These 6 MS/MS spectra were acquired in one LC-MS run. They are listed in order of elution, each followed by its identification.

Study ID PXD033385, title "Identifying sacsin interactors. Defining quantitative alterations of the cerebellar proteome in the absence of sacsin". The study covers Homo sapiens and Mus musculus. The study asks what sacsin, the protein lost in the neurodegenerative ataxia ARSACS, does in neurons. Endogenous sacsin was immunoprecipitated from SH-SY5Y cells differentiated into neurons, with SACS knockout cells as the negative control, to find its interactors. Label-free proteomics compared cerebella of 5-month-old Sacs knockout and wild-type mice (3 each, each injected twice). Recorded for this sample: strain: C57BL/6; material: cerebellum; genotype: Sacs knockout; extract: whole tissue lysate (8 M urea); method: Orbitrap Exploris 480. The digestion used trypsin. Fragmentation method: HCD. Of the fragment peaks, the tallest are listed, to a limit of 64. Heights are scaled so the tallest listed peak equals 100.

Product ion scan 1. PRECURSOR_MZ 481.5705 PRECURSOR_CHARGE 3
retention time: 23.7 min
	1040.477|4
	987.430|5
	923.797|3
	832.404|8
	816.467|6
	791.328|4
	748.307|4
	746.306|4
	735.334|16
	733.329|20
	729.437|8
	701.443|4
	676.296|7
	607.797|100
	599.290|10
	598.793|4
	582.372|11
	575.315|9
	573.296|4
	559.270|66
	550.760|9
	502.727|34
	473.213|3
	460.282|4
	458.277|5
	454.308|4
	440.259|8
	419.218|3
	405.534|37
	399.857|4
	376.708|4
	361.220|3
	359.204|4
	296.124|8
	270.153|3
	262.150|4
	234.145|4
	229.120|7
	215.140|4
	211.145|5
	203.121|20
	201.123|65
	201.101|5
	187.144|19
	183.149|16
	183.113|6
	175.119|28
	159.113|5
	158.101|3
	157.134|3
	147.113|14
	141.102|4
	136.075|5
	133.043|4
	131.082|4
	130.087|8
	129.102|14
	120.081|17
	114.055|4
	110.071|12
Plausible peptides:
* DLPLGRDNGQSDR: 0.99
Molecular formula: C57H95N21O23; Backbone bonds with an ion: 6 of 12; Order not fixed by the main ion series: D1-L2, G5-R6, N8-D12
Ions assigned: 175.119 is y1+ | 183.149 is internal-LP-CO | 201.123 is a2+ | 211.145 is internal-LP | 229.120 is b2+ | 405.534 is y11+++ | 502.727 is y9++ | 550.760 is y10-NH3++ | 559.270 is y10++ | 598.793 is y11-H2O++ | 607.797 is y11++ | 676.296 is y6+ | 791.328 is y7+ | 987.430 is y9-NH3+

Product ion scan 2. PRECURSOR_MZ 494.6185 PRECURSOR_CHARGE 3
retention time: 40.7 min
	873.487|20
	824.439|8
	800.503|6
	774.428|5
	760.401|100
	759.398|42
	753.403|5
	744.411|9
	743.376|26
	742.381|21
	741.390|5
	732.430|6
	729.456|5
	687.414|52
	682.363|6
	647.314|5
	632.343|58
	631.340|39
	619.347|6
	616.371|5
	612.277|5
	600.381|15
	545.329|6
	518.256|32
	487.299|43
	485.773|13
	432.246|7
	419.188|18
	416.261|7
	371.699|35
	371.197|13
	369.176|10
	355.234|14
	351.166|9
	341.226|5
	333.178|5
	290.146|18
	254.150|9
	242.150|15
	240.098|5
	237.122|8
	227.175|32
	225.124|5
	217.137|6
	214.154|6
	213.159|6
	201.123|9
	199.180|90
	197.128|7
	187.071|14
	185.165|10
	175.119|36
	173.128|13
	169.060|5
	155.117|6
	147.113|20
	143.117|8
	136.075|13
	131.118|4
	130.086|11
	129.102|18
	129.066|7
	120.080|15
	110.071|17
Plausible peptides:
* RPNGVSAAALLVGEK: 0.90
Molecular formula: C64H112N20O20; Backbone bonds with an ion: 7 of 14; Order not fixed by the main ion series: R1-A7, G13-E14
Ions assigned: 129.102 is y1-H2O+ | 130.086 is y1-NH3+ | 147.113 is y1+ | 333.178 is y3+ | 432.246 is y4+ | 545.329 is y5+ | 682.363 is b7+ | 729.456 is y7+ | 753.403 is b8+ | 824.439 is b9+
Probably mixed in: LLQLVEDR (2+, m/z 493.29): 175.119 is y1+ | 227.175 is b2+ | 290.146 is y2+ | 355.234 is b3+ | 419.188 is y3+ | 518.256 is y4+ | 631.340 is y5+ | 759.398 is y6+

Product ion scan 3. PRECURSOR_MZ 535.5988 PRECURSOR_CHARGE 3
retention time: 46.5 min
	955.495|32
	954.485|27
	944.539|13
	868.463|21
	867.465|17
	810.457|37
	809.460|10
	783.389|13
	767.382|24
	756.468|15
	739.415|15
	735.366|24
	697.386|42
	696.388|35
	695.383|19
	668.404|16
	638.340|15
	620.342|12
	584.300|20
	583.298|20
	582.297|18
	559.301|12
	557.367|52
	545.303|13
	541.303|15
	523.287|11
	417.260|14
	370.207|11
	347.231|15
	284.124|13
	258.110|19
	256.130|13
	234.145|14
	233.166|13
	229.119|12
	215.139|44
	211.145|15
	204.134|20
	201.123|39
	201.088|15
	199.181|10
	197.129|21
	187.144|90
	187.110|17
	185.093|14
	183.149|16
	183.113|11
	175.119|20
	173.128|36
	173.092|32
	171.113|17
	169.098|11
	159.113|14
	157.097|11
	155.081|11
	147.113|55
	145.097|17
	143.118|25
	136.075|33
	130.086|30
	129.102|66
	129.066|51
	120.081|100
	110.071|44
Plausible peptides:
* AETVSPGEVDAMTLGK: 0.90
Molecular formula: C67H113N17O26S; Backbone bonds with an ion: 7 of 15; Order not fixed by the main ion series: T3-V9, A11-T13
Ions assigned: 129.102 is y1-H2O+ | 130.086 is y1-NH3+ | 147.113 is y1+ | 159.113 is y3++ | 173.092 is a2+ | 187.110 is y2-NH3+ | 201.088 is b2+ | 201.123 is y4-NH3++ | 204.134 is y2+ | 284.124 is b3-H2O+ | 620.342 is y6+ | 735.366 is y7+ | 767.382 is y15++

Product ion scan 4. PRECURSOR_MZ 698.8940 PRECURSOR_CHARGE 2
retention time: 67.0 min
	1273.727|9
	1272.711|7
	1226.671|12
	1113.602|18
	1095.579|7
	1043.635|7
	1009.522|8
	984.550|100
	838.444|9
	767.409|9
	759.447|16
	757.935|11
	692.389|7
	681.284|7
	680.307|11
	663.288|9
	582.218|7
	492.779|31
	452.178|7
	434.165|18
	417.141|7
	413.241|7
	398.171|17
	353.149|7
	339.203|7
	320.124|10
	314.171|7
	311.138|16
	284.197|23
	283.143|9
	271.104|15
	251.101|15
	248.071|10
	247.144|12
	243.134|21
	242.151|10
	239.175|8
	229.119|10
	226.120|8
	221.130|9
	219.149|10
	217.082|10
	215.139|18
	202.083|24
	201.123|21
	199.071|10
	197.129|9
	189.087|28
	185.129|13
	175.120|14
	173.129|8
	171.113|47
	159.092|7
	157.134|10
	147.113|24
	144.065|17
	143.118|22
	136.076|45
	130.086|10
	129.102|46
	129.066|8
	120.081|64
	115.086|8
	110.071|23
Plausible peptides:
* VALEPQLWELAK: 0.90
Molecular formula: C66H105N15O18; Backbone bonds with an ion: 5 of 11; Order not fixed by the main ion series: V1-A2, P5-Q6, L7-A11
Ions assigned: 129.102 is y1-H2O+ | 130.086 is y1-NH3+ | 143.118 is a2+ | 147.113 is y1+ | 159.092 is immonium W | 171.113 is b2+ | 201.123 is y2-NH3+ | 284.197 is b3+ | 314.171 is internal-ALE | 339.203 is internal-PQL | 413.241 is b4+ | 492.779 is y8++ | 759.447 is y6+ | 767.409 is internal-PQLWEL | 984.550 is y8+ | 1095.579 is y9-H2O+ | 1113.602 is y9+ | 1226.671 is y10+

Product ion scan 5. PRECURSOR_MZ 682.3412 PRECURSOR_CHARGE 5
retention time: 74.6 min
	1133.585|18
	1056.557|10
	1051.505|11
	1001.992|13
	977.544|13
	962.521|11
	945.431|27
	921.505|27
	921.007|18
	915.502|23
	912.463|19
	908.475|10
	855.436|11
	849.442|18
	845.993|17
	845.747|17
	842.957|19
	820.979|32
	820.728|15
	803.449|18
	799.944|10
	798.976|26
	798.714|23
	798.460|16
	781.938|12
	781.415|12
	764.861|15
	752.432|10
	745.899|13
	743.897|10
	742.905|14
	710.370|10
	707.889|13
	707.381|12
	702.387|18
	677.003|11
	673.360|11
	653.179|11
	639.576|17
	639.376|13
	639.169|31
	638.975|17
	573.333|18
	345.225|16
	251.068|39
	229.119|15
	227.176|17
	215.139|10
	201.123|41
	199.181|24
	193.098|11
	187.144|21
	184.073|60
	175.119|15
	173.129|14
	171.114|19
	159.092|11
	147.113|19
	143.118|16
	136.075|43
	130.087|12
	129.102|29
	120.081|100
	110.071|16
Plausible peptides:
* LHDSISEEGFHYLVFDLVTGGELFEDIVAR: 0.90
Molecular formula: C156H231N37O49; Backbone bonds with an ion: 10 of 29; Order not fixed by the main ion series: L1-L13, V14-D16, T19-E22, D26-I27, V28-A29
Ions assigned: 110.071 is immonium H | 120.081 is immonium F | 136.075 is immonium Y | 175.119 is y1+ | 345.225 is y3+ | 573.333 is y5+ | 702.387 is y6+ | 764.861 is b13++ | 849.442 is y7+ | 945.431 is b16++ | 962.521 is y8+ | 1001.992 is b17++ | 1051.505 is b18++

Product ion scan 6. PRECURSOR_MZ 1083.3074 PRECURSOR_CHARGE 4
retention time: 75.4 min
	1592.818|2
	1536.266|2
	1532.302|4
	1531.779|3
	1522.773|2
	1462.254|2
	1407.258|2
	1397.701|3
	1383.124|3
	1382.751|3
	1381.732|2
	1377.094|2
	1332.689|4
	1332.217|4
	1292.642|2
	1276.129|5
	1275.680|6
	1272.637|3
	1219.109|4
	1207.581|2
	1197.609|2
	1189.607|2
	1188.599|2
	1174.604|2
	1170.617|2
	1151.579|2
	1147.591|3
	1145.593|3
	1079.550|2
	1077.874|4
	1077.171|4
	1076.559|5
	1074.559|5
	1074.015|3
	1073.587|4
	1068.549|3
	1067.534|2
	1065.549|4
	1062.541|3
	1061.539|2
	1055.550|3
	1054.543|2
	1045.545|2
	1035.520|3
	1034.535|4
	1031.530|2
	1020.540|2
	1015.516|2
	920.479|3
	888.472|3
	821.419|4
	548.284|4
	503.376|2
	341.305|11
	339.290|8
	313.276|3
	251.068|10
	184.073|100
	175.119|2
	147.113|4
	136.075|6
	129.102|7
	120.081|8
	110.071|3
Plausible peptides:
* LSVTATRENMAYTVEGIRSDIEILMEFLLNVTTAPEFR: 0.90
Molecular formula: C191H309N49O61S2; Backbone bonds with an ion: 13 of 37; Order not fixed by the main ion series: L1-M10, Y12-E15, G16-E22, F27-L28, T32-A34, P35-F37
Ions assigned: 120.081 is immonium F | 136.075 is immonium Y | 175.119 is y1+ | 548.284 is y4+ | 821.419 is y7+ | 888.472 is b24+++ | 920.479 is y8+ | 1031.530 is b19-H2O++ | 1034.535 is y9+ | 1076.559 is y28+++ | 1145.593 is b21-H2O++ | 1147.591 is y10+ | 1170.617 is b31+++ | 1174.604 is b11+ | 1219.109 is b22++ | 1332.689 is y23++ | 1397.701 is b25++ | 1462.254 is b26++